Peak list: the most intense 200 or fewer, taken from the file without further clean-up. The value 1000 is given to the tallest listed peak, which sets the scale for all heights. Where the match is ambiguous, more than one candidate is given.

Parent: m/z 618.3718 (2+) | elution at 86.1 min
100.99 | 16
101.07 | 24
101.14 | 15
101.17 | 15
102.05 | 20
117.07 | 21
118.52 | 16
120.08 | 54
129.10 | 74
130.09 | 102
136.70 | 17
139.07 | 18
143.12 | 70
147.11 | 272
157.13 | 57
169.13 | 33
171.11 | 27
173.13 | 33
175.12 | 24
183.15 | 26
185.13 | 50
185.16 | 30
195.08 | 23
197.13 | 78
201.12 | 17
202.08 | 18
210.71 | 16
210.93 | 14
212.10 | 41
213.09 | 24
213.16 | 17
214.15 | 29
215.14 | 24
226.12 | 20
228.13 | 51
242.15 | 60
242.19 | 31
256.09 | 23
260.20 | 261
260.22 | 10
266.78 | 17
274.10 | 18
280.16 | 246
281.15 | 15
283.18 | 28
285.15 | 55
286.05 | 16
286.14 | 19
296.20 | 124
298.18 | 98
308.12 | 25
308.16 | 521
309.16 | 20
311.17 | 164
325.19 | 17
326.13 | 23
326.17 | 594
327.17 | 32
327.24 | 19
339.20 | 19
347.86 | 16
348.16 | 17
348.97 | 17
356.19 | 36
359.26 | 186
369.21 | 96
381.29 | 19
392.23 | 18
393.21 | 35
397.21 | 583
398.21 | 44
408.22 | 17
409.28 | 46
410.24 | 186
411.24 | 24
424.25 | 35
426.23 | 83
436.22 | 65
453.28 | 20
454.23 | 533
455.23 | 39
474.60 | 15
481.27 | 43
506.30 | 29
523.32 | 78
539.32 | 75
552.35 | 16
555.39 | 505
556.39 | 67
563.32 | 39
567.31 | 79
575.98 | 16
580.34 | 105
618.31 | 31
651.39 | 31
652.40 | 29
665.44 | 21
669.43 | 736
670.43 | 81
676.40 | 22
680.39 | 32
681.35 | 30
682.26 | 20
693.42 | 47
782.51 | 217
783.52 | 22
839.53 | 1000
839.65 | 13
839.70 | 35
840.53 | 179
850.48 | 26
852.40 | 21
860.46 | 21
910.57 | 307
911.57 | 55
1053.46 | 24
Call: [Gln->pyro-Glu]-QTLAGINPVVIK
Conf.: firm
PTMs: cyclisation to pyroglutamate on the N-terminus | Elemental formula: C57H98N14O16 | Error: +0.4 ppm | Cleavages seen: 9 of 11 | Source protein: Lipoxygenase (AXG93_2507s1220, A0A176W5K5) | Location: 473-484 | Taxon: Marchantia polymorpha | Neutral mass: 1234.729 Da
Interpreted peaks:
ion	m/z
immonium Q	101.07
y1-H2O	129.10
y1-NH3	130.09
int(GI-CO)	143.12
y1	147.11
int(LA-CO)	157.13
int(PV-CO)	169.13
int(GI)	171.11
int(LA)	185.13
int(VI-CO)	185.16
b2-H2O	195.08
int(PV)	197.13
int(NP)	212.10
b2	213.09
int(VI)	213.16
int(TL)	215.14
int(IN)	228.13
int(LAG)	242.15
y2-H2O	242.19
y2	260.20
int(GIN)	285.15
int(PVV)	296.20
a3	298.18
b3-H2O	308.16
b3-H2O 13C	309.16
int(NPV)	311.17
int(INP)	325.19
b3	326.17
b3 13C	327.17
int(AGIN)	356.19
y3	359.26
a4	369.21
b4	397.21
b4 13C	398.21
int(PVVI)	409.28
int(NPVV)	410.24
int(NPVV) 13C	411.24
int(INPV)	424.25
a5	426.23
b5-H2O	436.22
b5	454.23
b5 13C	455.23
a6	539.32
y5	555.39
y5 13C	556.39
b6	567.31
y6-NH3	652.40
y6	669.43
y6 13C	670.43
b7	681.35
y7	782.51
y7 13C	783.52
y8	839.53
y8 13C	840.53
b9-NH3	860.46
y9	910.57
y9 13C	911.57

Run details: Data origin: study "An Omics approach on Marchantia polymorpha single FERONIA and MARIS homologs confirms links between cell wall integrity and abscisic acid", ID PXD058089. Taxon: Marchantia polymorpha. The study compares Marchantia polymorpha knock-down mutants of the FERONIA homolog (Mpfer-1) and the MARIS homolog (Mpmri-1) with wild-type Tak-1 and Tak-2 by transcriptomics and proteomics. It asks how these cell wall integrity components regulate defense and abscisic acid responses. Recorded for this sample: run type: fraction series; material: thallus with rhizoids; pooled conditions: Tak-1, Tak-2, Mpfer-1, Mpmri-1; extract: strong cation exchange fractionation; fraction: SCX fraction 5. Proteins were proteolysed with trypsin. Instrument: Q Exactive Plus; fragmentation: HCD.